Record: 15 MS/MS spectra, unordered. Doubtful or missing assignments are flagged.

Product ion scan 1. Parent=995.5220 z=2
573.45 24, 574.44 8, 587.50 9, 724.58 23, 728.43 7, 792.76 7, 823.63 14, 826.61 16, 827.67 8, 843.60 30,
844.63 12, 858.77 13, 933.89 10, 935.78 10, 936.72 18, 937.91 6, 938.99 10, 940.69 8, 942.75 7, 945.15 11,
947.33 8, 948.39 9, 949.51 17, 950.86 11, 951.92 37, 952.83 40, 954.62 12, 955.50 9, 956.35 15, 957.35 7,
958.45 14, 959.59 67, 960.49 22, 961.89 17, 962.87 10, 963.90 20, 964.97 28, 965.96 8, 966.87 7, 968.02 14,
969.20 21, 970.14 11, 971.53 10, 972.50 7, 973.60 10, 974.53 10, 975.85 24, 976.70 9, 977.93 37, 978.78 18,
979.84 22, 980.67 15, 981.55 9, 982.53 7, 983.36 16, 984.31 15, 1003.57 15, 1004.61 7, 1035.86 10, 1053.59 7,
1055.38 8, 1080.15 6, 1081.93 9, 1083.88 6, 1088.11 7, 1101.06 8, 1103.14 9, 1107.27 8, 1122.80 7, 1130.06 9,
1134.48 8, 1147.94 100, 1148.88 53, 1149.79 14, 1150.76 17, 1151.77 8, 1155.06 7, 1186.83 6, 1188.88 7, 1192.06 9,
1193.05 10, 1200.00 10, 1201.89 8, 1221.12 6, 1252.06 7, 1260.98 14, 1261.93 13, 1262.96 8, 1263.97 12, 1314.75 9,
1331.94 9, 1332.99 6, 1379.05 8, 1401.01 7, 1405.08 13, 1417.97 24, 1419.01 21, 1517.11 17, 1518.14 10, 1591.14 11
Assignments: 573.45 -> y5 | 574.44 -> y5 isotope | 826.61 -> b8-NH3 | 827.67 -> b8-NH3 isotope | 843.60 -> b8 | 844.63 -> b8 isotope | 936.72 -> y8 | 937.91 -> y8 isotope | 938.99 -> y17^2 | 940.69 -> b9 | 1147.94 -> y10 | 1148.88 -> y10 isotope | 1260.98 -> y11 | 1261.93 -> y11 isotope | 1331.94 -> y12 | 1332.99 -> y12 isotope | 1401.01 -> b13-NH3 | 1417.97 -> b13 | 1419.01 -> b13 isotope | 1517.11 -> y14 | 1518.14 -> y14 isotope
First choice: NM[+15.9949]LVGQAIPNSYIPSIEK (fairly confident)
PTMs: oxidation on M2 | Elemental formula: C88H144N22O28S | Calculated monoisotopic mass: 1989.0241 Da

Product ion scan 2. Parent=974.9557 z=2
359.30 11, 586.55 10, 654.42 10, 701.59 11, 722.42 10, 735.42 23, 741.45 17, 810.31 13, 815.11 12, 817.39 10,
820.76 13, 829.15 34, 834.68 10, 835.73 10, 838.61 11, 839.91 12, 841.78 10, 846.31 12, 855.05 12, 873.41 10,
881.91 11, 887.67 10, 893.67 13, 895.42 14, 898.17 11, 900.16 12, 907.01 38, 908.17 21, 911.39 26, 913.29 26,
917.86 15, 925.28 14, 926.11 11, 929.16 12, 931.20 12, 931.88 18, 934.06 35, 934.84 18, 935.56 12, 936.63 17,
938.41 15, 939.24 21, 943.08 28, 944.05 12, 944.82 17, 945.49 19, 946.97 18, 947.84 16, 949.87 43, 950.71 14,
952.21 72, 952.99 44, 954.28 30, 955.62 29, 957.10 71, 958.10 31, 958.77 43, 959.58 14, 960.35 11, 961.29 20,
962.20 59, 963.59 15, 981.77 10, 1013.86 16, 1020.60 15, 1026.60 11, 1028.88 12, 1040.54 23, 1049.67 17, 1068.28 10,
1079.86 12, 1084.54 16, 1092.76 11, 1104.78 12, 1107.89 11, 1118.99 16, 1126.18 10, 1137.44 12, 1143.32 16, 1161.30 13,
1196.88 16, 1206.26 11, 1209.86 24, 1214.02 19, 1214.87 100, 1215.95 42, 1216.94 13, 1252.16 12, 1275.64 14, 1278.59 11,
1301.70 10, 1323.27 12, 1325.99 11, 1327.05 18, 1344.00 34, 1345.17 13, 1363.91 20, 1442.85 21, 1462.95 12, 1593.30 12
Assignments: 359.30 -> y3 | 586.55 -> y5 | 701.59 -> y6 | 735.42 -> b6 | 829.15 -> y15^2 | 887.67 -> y8 | 1214.87 -> y11 | 1215.95 -> y11 isotope | 1344.00 -> y12 | 1345.17 -> y12 isotope | 1363.91 -> b12 | 1442.85 -> y13 | 1462.95 -> b13
First choice: YEVDVEPDDSVDVKPDK (confident)
PTMs: none | Elemental formula: C84H129N19O34 | Calculated monoisotopic mass: 1947.8949 Da

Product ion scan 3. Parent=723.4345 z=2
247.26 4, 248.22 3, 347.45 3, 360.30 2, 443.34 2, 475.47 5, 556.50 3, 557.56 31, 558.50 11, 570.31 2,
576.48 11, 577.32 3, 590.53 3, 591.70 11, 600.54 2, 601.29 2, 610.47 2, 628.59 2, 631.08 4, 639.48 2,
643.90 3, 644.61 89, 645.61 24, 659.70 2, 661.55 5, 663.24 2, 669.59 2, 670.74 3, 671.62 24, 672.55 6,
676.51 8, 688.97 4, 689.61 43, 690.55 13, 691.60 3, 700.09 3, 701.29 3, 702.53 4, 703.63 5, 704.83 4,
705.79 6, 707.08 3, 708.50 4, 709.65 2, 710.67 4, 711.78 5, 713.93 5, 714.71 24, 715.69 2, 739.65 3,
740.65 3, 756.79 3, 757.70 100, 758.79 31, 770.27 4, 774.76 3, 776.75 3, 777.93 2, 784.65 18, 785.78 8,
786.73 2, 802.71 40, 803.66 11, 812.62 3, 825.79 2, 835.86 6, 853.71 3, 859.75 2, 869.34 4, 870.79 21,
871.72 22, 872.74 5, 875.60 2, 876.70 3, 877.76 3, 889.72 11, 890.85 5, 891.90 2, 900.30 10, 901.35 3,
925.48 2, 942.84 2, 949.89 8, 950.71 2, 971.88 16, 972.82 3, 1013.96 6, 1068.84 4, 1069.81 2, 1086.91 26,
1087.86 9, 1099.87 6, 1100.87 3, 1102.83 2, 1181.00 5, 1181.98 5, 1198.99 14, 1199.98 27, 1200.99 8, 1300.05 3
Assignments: 247.26 -> b2 | 347.45 -> y3 | 475.47 -> b4 | 557.56 -> y5 | 576.48 -> b5 | 577.32 -> b5 isotope | 591.70 -> y11-H2O^2 | 644.61 -> y6 | 645.61 -> y6 isotope | 661.55 -> a6 | 671.62 -> b6-H2O | 672.55 -> b6-H2O isotope | 689.61 -> b6 | 690.55 -> b6 isotope | 714.71 -> p-H2O^2 | 739.65 -> y7-H2O | 740.65 -> y7-NH3 | 757.70 -> y7 | 758.79 -> y7 isotope | 784.65 -> b7-H2O | 785.78 -> b7-H2O isotope | 802.71 -> b7 | 803.66 -> b7 isotope | 853.71 -> y8-NH3 | 870.79 -> y8 | 871.72 -> b8-H2O | 872.74 -> b8-H2O isotope | 889.72 -> b8 | 890.85 -> b8 isotope | 971.88 -> y9 | 972.82 -> y9 isotope | 1068.84 -> y10-H2O | 1086.91 -> y10 | 1087.86 -> y10 isotope | 1099.87 -> b10 | 1100.87 -> b10 isotope | 1181.00 -> b11-H2O | 1198.99 -> b11 | 1199.98 -> y11 | 1200.99 -> y11 isotope | 1300.05 -> b12
First choice: VFIDTILSPLVTK (confident)
PTMs: none | Elemental formula: C69H116N14O19 | Calculated monoisotopic mass: 1444.8541 Da

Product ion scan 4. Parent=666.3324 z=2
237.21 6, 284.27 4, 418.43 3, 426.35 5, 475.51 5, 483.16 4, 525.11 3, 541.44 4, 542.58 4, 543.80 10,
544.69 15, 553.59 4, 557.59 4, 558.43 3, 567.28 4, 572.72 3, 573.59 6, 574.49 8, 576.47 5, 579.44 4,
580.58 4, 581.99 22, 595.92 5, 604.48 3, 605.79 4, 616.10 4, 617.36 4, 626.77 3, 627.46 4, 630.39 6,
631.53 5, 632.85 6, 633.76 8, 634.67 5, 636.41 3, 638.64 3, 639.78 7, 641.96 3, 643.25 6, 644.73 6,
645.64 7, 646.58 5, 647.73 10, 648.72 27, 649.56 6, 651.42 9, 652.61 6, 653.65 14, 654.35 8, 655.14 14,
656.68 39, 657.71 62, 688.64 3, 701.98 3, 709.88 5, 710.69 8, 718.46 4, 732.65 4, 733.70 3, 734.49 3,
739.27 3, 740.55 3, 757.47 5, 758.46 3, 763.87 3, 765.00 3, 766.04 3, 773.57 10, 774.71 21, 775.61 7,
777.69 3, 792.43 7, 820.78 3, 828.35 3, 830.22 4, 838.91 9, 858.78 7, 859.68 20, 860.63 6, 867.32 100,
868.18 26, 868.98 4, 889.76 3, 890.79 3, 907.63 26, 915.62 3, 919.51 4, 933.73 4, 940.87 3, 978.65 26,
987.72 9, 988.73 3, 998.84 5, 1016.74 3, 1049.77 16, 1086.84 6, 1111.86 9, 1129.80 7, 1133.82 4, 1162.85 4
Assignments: 574.49 -> y5 | 627.46 -> b7-H2O | 657.71 -> p-H2O^2 | 740.55 -> b8-H2O | 859.68 -> y8 | 860.63 -> y8 isotope | 987.72 -> y9 | 988.73 -> y9 isotope
First choice: GDATQDGLSQLAR (fairly confident)
PTMs: none | Elemental formula: C53H90N18O22 | Calculated monoisotopic mass: 1330.6477 Da

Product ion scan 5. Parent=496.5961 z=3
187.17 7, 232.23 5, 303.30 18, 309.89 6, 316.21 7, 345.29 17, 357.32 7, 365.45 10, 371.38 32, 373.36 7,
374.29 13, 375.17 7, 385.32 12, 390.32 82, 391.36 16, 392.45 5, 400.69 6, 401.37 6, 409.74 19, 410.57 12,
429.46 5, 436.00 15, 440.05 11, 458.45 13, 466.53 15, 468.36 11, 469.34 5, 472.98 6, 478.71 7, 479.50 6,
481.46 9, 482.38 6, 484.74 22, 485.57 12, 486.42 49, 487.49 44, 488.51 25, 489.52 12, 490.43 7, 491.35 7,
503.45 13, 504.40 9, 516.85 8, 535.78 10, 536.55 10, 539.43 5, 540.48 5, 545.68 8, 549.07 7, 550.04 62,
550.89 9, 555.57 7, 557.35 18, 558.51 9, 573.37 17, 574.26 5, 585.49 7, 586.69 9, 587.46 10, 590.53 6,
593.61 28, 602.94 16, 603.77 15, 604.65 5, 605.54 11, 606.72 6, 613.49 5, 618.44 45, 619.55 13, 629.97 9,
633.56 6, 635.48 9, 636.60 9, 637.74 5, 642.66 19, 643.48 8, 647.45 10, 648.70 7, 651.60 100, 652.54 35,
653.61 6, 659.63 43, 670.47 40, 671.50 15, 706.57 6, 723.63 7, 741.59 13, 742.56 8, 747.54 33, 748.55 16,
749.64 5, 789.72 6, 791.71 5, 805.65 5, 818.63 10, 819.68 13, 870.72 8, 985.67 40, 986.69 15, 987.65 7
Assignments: 187.17 -> b2 | 303.30 -> y2 | 316.21 -> b3 | 345.29 -> a4 | 371.38 -> b8^2 | 374.29 -> y6^2 | 390.32 -> y3 | 391.36 -> y3 isotope | 409.74 -> y7^2 | 436.00 -> b9^2 | 466.53 -> y8^2 | 468.36 -> b5-H2O | 486.42 -> b5 | 503.45 -> y4 | 539.43 -> b6-H2O | 550.04 -> b11^2 | 557.35 -> b6 | 593.61 -> b12^2 | 618.44 -> y5 | 619.55 -> y5 isotope | 651.60 -> y12^2 | 670.47 -> b7 | 671.50 -> b7 isotope | 741.59 -> b8 | 742.56 -> b8 isotope | 747.54 -> y6 | 748.55 -> y6 isotope | 818.63 -> y7 | 985.67 -> b10 | 986.69 -> b10 isotope
First choice: SVEGLALAEDISQR (confident)
PTMs: none | Elemental formula: C62H106N18O24 | Calculated monoisotopic mass: 1486.7627 Da

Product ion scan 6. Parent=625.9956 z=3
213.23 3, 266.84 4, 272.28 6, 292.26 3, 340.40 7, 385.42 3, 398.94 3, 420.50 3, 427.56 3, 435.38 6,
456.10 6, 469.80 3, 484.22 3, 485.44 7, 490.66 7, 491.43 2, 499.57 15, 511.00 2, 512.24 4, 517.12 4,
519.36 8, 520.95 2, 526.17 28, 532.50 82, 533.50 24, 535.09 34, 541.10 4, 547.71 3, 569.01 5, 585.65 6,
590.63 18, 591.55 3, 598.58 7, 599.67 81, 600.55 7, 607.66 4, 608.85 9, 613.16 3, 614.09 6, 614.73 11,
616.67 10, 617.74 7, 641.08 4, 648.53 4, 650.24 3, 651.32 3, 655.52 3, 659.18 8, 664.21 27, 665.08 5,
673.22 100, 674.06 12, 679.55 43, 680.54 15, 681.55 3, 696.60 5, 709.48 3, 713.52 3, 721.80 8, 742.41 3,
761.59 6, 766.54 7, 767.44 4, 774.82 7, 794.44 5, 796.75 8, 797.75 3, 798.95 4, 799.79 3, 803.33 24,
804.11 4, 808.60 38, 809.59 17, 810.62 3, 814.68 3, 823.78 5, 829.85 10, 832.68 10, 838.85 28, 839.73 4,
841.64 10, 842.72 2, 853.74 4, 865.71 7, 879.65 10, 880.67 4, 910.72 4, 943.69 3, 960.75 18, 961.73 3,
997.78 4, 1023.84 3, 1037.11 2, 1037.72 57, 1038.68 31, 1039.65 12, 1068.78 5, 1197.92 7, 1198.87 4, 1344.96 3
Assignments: 272.28 -> y2 | 427.56 -> b8^2 | 435.38 -> y3 | 456.10 -> b9^2 | 485.44 -> b4 | 499.57 -> b10^2 | 526.17 -> b11-H2O^2 | 532.50 -> y4 | 533.50 -> y4 isotope | 535.09 -> b11^2 | 541.10 -> y10^2 | 590.63 -> b12-H2O^2 | 599.67 -> b12^2 | 664.21 -> b13-H2O^2 | 673.22 -> b13^2 | 679.55 -> y5 | 680.54 -> y5 isotope | 696.60 -> y13^2 | 796.75 -> b7 | 797.75 -> b7 isotope | 803.33 -> b15^2 | 808.60 -> y6 | 809.59 -> y6 isotope | 829.85 -> y15-H2O^2 | 838.85 -> y15^2 | 853.74 -> b8 | 879.65 -> y7 | 880.67 -> y7 isotope | 910.72 -> b9 | 997.78 -> b10 | 1068.78 -> b11 | 1197.92 -> b12 | 1198.87 -> b12 isotope | 1344.96 -> b13
First choice: SLQRPTLGGSAEFPYPR (confident)
PTMs: none | Elemental formula: C84H130N24O25 | Calculated monoisotopic mass: 1874.9639 Da

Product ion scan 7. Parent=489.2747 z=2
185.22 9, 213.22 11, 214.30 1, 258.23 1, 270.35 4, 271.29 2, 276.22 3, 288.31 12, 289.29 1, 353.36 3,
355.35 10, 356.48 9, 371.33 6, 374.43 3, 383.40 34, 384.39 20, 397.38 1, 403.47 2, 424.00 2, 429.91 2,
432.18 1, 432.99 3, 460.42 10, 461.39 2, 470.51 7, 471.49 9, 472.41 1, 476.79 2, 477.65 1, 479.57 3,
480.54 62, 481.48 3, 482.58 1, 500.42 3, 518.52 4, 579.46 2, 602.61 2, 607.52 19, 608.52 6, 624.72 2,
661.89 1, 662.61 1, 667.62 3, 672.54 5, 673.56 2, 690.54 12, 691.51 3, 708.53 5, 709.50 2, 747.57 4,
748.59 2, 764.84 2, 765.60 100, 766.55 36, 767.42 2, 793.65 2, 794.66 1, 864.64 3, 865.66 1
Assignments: 185.22 -> a2 | 213.22 -> b2 | 288.31 -> y2 | 353.36 -> b4-H2O | 371.33 -> b4 | 383.40 -> y7^2 | 432.99 -> y8^2 | 460.42 -> y4 | 461.39 -> y4 isotope | 480.54 -> p-H2O^2 | 500.42 -> b5-H2O | 518.52 -> b5 | 607.52 -> y5 | 608.52 -> y5 isotope | 672.54 -> b7-H2O | 673.56 -> b7-H2O isotope | 690.54 -> b7 | 708.53 -> y6 | 709.50 -> y6 isotope | 747.57 -> y7-H2O | 765.60 -> y7 | 766.55 -> y7 isotope | 864.64 -> y8 | 865.66 -> y8 isotope
First choice: LVGTFGDIR (confident)
PTMs: none | Elemental formula: C44H72N12O13 | Calculated monoisotopic mass: 976.5342 Da

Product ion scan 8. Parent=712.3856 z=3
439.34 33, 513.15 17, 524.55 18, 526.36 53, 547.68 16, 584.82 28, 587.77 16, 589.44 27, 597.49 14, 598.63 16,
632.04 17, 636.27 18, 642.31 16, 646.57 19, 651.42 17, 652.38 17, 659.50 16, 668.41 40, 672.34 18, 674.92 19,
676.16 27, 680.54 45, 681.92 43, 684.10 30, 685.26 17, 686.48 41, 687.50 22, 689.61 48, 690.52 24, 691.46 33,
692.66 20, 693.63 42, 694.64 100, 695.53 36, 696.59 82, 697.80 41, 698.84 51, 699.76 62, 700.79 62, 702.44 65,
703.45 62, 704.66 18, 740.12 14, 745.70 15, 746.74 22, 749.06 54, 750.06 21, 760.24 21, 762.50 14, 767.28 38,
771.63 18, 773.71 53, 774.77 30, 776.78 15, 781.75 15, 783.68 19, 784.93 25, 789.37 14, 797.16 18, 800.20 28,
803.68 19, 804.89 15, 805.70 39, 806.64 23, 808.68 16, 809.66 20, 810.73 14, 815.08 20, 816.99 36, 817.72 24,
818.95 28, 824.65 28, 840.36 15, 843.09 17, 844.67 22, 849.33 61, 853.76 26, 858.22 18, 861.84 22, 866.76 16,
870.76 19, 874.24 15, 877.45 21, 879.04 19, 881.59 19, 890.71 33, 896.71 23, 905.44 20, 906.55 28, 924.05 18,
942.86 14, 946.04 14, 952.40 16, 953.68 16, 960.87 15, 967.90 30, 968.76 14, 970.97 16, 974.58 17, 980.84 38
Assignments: 439.34 -> y3 | 526.36 -> y4 | 686.48 -> b7 | 687.50 -> b7 isotope | 696.59 -> y6 | 749.06 -> b16^2 | 767.28 -> y7 | 805.70 -> b17^2 | 824.65 -> y16^2 | 849.33 -> b18^2
First choice: ESTGLVVLANALAEAGLSTYR (fairly confident)
PTMs: none | Elemental formula: C93H155N25O32 | Calculated monoisotopic mass: 2134.1270 Da

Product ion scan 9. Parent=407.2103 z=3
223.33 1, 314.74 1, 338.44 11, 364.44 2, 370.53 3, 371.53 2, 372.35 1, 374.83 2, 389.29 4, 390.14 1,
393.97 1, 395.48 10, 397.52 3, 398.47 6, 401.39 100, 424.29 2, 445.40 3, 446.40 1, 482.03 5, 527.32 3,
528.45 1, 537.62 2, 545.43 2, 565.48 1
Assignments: 338.44 -> y6^2 | 395.48 -> y7^2 | 401.39 -> p-H2O^3 | 424.29 -> y8^2 | 445.40 -> y4 | 482.03 -> y9^2
First choice: EKDGDTEGLKK (confident)
PTMs: none | Elemental formula: C50H86N14O21 | Calculated monoisotopic mass: 1218.6092 Da

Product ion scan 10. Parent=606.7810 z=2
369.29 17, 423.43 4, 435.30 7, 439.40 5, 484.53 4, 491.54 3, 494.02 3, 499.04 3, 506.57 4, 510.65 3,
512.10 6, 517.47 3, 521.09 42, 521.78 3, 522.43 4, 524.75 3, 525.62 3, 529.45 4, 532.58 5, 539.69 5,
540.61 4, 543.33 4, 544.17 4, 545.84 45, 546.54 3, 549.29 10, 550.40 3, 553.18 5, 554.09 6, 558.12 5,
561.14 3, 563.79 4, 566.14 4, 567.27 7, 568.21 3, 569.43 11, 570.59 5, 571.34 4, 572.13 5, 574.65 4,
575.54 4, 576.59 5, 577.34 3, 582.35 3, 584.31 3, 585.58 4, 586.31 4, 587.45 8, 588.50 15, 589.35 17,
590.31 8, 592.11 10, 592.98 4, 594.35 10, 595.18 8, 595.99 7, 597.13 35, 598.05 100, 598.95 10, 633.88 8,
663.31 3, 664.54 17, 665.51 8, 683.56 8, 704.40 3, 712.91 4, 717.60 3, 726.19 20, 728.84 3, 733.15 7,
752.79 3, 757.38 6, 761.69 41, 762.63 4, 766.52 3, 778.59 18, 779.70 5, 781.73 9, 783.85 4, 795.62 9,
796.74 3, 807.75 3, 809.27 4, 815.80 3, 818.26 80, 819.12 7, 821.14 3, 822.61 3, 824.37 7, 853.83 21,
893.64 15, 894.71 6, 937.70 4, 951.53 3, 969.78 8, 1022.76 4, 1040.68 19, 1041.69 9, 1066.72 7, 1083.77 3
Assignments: 435.30 -> b4 | 439.40 -> y3 | 521.09 -> y8^2 | 598.05 -> p-H2O^2 | 664.54 -> y5 | 665.51 -> y5 isotope | 778.59 -> y6 | 779.70 -> y6 isotope | 893.64 -> y7 | 894.71 -> y7 isotope | 1040.68 -> y8 | 1041.69 -> y8 isotope | 1066.72 -> b9
First choice: ATFDNPQYEK (confident)
PTMs: none | Elemental formula: C54H77N13O19 | Calculated monoisotopic mass: 1211.5459 Da

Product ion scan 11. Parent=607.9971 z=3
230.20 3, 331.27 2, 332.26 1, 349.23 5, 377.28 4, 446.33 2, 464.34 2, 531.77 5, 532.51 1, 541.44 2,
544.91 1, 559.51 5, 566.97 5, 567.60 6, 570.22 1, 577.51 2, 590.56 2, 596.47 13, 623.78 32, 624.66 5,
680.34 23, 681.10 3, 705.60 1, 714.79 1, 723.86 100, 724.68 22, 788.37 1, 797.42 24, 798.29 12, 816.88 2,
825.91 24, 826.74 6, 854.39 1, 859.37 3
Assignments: 230.20 -> b3 | 377.28 -> b4 | 559.51 -> b6-H2O | 566.97 -> y11^2 | 577.51 -> b6 | 596.47 -> y6-NH3 or b12-H2O^2 | 623.78 -> y12^2 | 680.34 -> y13^2 | 723.86 -> y14^2 | 797.42 -> y15^2 | 825.91 -> y16^2
First choice: DGGFSILADYIGALGKPK (fairly confident)
PTMs: none | Elemental formula: C84H132N20O25 | Calculated monoisotopic mass: 1820.9672 Da

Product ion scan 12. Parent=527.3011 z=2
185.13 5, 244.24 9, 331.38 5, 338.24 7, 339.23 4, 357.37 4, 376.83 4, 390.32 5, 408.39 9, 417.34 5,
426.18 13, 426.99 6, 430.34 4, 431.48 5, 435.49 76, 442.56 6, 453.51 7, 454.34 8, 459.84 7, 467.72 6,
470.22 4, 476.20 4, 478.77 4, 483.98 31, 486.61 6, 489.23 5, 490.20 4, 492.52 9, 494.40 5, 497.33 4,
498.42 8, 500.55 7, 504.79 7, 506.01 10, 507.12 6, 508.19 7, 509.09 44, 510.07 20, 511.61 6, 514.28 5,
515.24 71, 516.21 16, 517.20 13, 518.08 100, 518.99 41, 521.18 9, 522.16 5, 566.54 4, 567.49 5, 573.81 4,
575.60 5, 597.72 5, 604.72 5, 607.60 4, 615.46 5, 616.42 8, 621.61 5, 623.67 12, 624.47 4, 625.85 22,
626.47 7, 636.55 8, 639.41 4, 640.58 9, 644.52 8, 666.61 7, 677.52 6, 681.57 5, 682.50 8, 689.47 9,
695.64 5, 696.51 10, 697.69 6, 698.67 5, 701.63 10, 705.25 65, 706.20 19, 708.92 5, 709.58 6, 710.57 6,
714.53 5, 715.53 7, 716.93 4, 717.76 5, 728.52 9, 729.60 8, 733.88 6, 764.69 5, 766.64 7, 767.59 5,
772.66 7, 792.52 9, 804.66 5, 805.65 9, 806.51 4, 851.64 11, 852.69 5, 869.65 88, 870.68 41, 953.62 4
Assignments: 185.13 -> b2 | 435.49 -> y9^2 | 518.08 -> p-H2O^2 | 616.42 -> y6 | 869.65 -> y9 | 870.68 -> y9 isotope
First choice: IAGPVPSDLGK (leaning)

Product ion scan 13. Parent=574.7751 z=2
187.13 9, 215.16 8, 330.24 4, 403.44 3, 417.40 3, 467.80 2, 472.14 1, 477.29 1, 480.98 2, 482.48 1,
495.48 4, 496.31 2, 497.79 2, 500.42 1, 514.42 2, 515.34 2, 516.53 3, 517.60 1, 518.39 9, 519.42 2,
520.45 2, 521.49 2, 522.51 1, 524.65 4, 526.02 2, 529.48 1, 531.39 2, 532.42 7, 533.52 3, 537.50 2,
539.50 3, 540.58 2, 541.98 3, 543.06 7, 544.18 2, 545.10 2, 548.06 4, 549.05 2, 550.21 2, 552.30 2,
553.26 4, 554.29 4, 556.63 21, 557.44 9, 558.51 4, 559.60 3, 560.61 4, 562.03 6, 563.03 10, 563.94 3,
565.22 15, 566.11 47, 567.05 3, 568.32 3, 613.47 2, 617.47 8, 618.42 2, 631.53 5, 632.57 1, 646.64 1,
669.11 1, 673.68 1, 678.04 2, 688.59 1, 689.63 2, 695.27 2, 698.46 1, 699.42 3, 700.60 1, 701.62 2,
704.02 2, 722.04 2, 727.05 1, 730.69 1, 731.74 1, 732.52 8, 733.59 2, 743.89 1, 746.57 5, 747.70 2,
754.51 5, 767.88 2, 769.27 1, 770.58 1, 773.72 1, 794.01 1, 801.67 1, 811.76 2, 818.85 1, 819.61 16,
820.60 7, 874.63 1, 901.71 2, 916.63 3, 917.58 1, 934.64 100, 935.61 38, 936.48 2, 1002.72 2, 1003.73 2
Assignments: 403.44 -> y4 | 417.40 -> b4 | 514.42 -> b5-H2O | 518.39 -> y5 | 519.42 -> y5 isotope | 532.42 -> b5 | 566.11 -> p-H2O^2 | 613.47 -> b6-H2O | 617.47 -> y6 | 618.42 -> y6 isotope | 631.53 -> b6 | 632.57 -> b6 isotope | 732.52 -> y7 | 733.59 -> y7 isotope | 746.57 -> b7 | 747.70 -> b7 isotope | 819.61 -> y8 | 820.60 -> y8 isotope | 916.63 -> y9-H2O | 934.64 -> y9 | 935.61 -> y9 isotope | 1002.72 -> b10
First choice: TLDSDVDGAQK (confident)
PTMs: none | Elemental formula: C46H77N13O21 | Calculated monoisotopic mass: 1147.5357 Da

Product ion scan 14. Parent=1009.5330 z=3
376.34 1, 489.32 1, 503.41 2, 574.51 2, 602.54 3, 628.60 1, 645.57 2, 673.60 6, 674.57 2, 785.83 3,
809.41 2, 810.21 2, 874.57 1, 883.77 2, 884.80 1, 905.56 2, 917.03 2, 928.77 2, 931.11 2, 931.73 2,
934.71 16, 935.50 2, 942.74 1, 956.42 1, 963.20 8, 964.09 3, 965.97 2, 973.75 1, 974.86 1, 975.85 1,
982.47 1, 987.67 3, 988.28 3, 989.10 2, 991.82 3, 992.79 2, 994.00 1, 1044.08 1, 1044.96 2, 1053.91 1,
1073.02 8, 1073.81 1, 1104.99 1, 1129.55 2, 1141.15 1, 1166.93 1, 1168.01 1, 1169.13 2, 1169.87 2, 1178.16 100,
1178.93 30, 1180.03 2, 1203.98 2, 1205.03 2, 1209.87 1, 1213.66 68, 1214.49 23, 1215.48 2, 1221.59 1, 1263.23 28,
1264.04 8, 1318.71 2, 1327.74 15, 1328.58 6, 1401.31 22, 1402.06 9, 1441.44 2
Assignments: 602.54 -> b5 | 673.60 -> b6 | 674.57 -> b6 isotope | 785.83 -> y23^3 | 931.11 -> y18^2 | 987.67 -> y19^2
First choice: LLFEVAPLGLLIENAGGFSSDGHQSVLDK (fairly confident)
PTMs: none | Elemental formula: C137H216N34O43 | Calculated monoisotopic mass: 3025.5761 Da

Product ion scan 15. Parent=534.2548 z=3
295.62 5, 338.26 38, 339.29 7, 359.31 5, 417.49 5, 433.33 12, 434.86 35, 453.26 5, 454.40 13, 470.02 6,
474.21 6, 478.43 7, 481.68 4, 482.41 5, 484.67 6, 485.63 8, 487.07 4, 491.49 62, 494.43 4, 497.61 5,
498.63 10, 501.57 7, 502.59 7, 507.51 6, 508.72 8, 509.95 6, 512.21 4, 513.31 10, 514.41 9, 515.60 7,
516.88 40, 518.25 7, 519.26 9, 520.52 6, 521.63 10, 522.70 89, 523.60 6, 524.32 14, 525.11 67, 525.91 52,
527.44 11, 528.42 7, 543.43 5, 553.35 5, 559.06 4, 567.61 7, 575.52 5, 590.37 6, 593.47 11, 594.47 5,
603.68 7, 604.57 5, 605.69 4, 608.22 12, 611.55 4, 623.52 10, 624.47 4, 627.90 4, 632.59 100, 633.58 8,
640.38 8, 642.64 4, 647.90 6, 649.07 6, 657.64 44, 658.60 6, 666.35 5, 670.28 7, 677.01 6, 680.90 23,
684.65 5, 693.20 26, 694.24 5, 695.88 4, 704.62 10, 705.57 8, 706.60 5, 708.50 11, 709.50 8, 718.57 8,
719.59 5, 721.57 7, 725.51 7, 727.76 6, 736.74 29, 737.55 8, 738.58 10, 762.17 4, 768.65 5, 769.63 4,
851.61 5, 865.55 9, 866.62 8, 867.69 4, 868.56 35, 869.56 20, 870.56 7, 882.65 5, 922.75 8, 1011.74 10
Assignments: 338.26 -> y2 | 453.26 -> y3 | 491.49 -> y14^3 | 543.43 -> b5 | 590.37 -> y4 | 608.22 -> y11^2 | 623.52 -> b13-H2O^2 | 632.59 -> b13^2 | 640.38 -> b6 | 657.64 -> y12^2 | 693.20 -> y13^2 | 736.74 -> y14^2
First choice: [+42.0106]-SSAVRPGAGADHDYR (fairly confident)
PTMs: acetylation on the N-terminus | Elemental formula: C66H101N23O24 | Calculated monoisotopic mass: 1599.7390 Da

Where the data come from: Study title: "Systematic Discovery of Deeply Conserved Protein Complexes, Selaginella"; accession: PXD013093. The analysed material came from Selaginella moellendorffii. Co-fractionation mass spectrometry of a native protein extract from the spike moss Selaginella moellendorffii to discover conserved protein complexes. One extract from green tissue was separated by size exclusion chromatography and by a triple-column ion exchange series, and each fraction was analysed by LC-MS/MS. Peptides were produced with trypsin as the protease. Note that the instrument was Orbitrap Fusion Lumos. Fragment masses are of low resolution, good to about 0.5 m/z.